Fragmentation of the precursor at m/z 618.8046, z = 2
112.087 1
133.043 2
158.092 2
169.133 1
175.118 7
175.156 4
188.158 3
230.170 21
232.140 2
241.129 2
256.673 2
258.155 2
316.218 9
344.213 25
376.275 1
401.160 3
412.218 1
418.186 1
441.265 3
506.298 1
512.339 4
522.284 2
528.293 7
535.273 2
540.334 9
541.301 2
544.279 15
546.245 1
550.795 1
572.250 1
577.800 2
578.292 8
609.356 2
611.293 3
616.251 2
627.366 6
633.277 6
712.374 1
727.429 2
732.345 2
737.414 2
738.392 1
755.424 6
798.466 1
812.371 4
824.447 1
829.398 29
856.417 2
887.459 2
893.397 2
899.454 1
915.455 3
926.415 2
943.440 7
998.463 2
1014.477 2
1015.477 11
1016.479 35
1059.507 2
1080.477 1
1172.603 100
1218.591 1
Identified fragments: y1 175.118; y7 893.397; b1 344.213; b2 441.265; b3 540.334; b4 627.366; b5 755.424; b6 915.455; y1-NH3 158.092; y2-CH4SO 258.155; y3-CH4SO 418.186; y4-CH4SO 546.245; y5-CH4SO 633.277; y6-CH4SO 732.345; y7-CH4SO 829.398; b4-H2O 609.356; b5-H2O 737.414; b5-NH3 738.392; a1 316.218; a3 512.339; a5 727.429; a6 887.459; internal PVSQ 412.218; internal PVSQC(cam) 572.250; immonium R-NH3 112.087; immonium C(cam) 133.043; intact tag 230.170
Match: (tmt)-NPVSQC(cam)M(ox)R [99%]
Molecular formula: C46[13C]4H86N15[15N]O16S2
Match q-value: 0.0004
Protein: TAR DNA-binding protein 43 (Tardbp, Q921F2)
Protein positions: 45-52
Species: Mus musculus
Order not fixed by the main ion series: none

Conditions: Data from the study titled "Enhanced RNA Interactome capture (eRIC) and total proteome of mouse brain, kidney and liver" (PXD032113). Derived from Mus musculus. Sample conditions: strain: C57BL/6J; genotype: wild type. Protease: trypsin. The data come from Orbitrap Fusion Lumos.